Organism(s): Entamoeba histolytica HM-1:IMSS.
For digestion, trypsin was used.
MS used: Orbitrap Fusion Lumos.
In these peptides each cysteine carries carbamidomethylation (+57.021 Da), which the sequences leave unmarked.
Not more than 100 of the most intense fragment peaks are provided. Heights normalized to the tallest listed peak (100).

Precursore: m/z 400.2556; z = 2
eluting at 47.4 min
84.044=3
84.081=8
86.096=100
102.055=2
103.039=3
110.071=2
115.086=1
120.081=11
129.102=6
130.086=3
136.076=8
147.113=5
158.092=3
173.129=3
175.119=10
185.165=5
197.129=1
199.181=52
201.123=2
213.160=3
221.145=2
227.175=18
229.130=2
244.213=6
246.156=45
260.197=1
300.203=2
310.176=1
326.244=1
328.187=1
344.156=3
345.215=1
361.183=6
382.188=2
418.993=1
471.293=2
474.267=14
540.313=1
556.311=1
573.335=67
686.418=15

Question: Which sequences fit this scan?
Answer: IIVIDAR
Conf.: 99%

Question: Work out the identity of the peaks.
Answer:
m/z 86.096: imm. L/I
m/z 573.335: y5
m/z 199.181: a2
m/z 246.156: y2
m/z 227.175: b2
m/z 686.418: y6
m/z 474.267: y4
m/z 175.119: y1
m/z 361.183: y3
m/z 185.165: internal IV-CO
m/z 158.092: y1-NH3
m/z 344.156: y3-NH3
m/z 213.160: internal IV
m/z 229.130: y2-NH3
m/z 328.187: internal VID
m/z 326.244: b3
m/z 556.311: y5-NH3

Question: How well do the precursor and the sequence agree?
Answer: Referenced to the computed m/z of 400.2554, the error is +0.4 ppm.

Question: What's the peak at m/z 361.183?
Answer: m/z 361.183: y3, the last 3 residues (DAR), charge 1+.